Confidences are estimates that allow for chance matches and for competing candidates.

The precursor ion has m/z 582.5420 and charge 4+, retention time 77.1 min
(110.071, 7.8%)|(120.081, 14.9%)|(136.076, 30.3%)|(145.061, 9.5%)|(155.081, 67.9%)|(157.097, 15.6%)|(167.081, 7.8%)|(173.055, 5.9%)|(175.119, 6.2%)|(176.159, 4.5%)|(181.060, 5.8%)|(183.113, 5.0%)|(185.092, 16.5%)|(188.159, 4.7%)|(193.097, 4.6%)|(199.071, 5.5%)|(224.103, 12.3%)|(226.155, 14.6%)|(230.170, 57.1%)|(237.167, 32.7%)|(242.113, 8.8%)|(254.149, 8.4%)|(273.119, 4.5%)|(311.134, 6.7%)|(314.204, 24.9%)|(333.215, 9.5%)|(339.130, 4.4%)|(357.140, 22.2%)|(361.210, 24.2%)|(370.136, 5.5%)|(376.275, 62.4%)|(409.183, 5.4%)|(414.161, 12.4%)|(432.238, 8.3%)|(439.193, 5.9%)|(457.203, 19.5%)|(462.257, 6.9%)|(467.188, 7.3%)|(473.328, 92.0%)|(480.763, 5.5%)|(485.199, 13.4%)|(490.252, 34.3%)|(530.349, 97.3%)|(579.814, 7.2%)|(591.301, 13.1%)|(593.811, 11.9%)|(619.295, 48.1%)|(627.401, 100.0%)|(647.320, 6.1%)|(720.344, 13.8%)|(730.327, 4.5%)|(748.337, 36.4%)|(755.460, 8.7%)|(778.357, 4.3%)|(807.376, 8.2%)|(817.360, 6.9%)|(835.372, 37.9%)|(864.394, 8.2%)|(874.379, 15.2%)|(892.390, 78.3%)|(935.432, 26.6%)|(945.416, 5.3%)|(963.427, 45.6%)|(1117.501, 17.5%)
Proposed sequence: [+229.1629]-MEEESGAPGVPSGN[+0.9840]GAPGPK[+229.1629] (prob. 80%)
Peak assignments: int. SG = 145.061, int. PG = 155.081, int. GV = 157.097, int. PS-H2O = 167.081, int. GN[+0.9840] = 173.055, int. PS = 185.092, int. PSG-H2O = 224.103, cleaved tag = 230.170, y2++ = 237.167, int. PSG = 242.113, int. PGV = 254.149, y4++ = 314.204, a1 = 333.215, int. PSGN[+0.9840] = 357.140, b1 = 361.210, y1 = 376.275, int. PSGN[+0.9840]G = 414.161, a2 = 462.257, y2 = 473.328, int. PSGN[+0.9840]GA = 485.199, b2 = 490.252, y3 = 530.349, a3 = 591.301, b3 = 619.295, y4 = 627.401, a4 = 720.344, b4-H2O = 730.327, b4 = 748.337, y6 = 755.460, a5 = 807.376, b5-H2O = 817.360, b5 = 835.372, a6 = 864.394, b6-H2O = 874.379, b6 = 892.390, a7 = 935.432, b7-H2O = 945.416, b7 = 963.427, b9 = 1117.501

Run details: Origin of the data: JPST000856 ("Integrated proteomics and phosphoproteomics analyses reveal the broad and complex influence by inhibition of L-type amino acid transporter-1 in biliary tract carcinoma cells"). Organism: Homo sapiens. Conditions of this sample: strain: KKU-100; material: biliary tract cancer cells; extract: whole proteome. The sample was digested using trypsin. For these measurements the instrument was Q Exactive.